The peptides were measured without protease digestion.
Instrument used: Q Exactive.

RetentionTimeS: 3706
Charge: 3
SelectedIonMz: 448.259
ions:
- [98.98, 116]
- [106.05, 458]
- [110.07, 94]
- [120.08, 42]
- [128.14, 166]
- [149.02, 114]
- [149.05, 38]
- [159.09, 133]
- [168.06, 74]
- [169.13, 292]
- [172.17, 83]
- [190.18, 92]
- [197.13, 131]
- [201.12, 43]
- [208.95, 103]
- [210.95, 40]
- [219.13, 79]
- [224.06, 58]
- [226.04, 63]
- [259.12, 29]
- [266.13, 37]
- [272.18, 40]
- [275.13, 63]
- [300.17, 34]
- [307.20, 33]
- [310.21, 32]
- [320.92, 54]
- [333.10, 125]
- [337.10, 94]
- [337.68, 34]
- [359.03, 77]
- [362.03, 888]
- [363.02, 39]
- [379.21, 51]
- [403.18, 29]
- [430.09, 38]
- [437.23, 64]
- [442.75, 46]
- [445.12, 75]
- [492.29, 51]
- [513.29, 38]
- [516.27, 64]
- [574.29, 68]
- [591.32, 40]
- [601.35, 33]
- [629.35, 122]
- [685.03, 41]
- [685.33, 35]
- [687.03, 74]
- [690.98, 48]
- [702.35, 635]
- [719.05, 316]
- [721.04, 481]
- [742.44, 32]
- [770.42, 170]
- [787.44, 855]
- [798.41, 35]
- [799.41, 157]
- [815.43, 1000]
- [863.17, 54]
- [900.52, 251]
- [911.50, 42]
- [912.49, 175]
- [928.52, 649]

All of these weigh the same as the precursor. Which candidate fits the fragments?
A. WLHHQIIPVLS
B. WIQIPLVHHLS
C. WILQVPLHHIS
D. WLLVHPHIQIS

A, i.e. WLHHQIIPVLS.

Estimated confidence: very strong
Marked peaks:
* 106.05 = y1
* 110.07 = imm. H
* 159.09 = imm. W
* 201.12 = y2-H2O
* 219.13 = y2
* 272.18 = a2
* 300.17 = b2
* 310.21 = internal IPV
* 379.21 = internal HQI
* 403.18 = internal HHQ
* 437.23 = b3
* 513.29 = b8++
* 516.27 = internal LHHQ
* 574.29 = b4
* 685.33 = b5-NH3
* 702.35 = b5
* 787.44 = a6
* 815.43 = b6
* 900.52 = a7
* 928.52 = b7